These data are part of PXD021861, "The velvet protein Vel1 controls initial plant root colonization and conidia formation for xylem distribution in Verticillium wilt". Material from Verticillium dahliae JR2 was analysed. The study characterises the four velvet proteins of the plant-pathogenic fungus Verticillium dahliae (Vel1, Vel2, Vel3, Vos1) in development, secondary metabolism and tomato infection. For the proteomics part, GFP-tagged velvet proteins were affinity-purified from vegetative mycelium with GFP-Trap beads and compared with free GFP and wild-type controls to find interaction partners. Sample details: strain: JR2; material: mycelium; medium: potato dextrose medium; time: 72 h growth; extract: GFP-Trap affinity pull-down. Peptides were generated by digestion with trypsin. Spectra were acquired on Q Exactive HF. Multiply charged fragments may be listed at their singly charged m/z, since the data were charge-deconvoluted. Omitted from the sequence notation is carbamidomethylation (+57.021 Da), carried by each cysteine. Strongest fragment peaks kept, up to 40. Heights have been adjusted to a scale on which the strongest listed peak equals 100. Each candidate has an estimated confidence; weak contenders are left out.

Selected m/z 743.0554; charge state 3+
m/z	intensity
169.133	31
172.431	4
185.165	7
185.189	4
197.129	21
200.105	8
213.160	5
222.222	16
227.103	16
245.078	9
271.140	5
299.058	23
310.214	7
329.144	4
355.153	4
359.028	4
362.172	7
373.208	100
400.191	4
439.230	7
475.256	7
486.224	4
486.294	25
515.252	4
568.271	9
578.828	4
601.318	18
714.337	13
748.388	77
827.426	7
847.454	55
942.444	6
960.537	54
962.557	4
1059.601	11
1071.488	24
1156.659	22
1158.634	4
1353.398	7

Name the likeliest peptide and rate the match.
AAGAESVQIDEPVLVFDLPEK
How sure: near certain

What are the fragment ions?
int. PV-CO = 169.133 | int. VL-CO = 185.165 | int. PV = 197.129 | b3 = 200.105 | int. VL = 213.160 | int. EP = 227.103 | int. DE = 245.078 | b4 = 271.140 | int. PVL = 310.214 | int. AGAE = 329.144 | int. VFD = 362.172 | y3 = 373.208 | int. LVFD = 475.256 | y4 = 486.294 | b7-H2O = 568.271 | y10^2+ = 578.828 | y5 = 601.318 | b8 = 714.337 | y6 = 748.388 | b9 = 827.426 | y7 = 847.454 | b10 = 942.444 | y8 = 960.537 | y9 = 1059.601 | b11 = 1071.488 | y10 = 1156.659

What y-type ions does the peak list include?
y3, y4, y5, y6, y7, y8, y9 and y10.

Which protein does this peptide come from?
5-methyltetrahydropteroyltriglutamate--homocysteine S-methyltransferase (BJF96_g7492, A0A2J8FR33), residues 200 to 220.